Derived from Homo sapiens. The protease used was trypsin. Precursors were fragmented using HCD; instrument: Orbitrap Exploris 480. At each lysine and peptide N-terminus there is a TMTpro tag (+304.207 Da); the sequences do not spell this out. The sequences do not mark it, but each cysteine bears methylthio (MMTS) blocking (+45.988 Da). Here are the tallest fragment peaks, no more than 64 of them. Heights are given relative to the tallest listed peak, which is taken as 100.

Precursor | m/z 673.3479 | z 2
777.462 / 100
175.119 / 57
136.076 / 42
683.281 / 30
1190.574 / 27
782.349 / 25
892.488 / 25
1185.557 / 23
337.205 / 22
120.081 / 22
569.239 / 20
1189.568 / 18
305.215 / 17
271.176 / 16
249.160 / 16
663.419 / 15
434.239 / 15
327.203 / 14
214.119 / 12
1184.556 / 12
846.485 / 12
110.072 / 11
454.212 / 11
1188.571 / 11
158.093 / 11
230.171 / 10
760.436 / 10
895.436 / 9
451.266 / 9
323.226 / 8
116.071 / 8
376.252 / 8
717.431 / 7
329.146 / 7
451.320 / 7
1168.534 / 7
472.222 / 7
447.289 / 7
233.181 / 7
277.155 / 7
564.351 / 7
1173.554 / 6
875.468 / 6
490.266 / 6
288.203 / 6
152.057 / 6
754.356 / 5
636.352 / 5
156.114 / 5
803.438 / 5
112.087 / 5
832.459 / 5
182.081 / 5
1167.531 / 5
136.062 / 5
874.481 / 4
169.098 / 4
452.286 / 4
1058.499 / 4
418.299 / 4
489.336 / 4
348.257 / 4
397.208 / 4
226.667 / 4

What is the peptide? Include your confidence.
1) CN(deam)NVLYIR (99%)

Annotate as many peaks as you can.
[(112.087, "imm R-NH3"), (136.076, "imm Y"), (158.093, "y1-NH3"), (175.119, "y1"), (214.119, "internal-NV"), (249.160, "internal-LY-CO"), (271.176, "y2-NH3"), (277.155, "internal-LY"), (288.203, "y2"), (305.215, "whole tag"), (327.203, "internal-NVL"), (329.146, "internal-N(deam)NV"), (434.239, "y3-NH3"), (451.266, "y3"), (454.212, "b1"), (490.266, "internal-NVLY"), (564.351, "y4"), (569.239, "b2"), (663.419, "y5"), (683.281, "b3"), (754.356, "a4"), (760.436, "y6-NH3"), (777.462, "y6"), (782.349, "b4"), (875.468, "y7-NH3"), (892.488, "y7"), (895.436, "b5"), (1058.499, "b6")]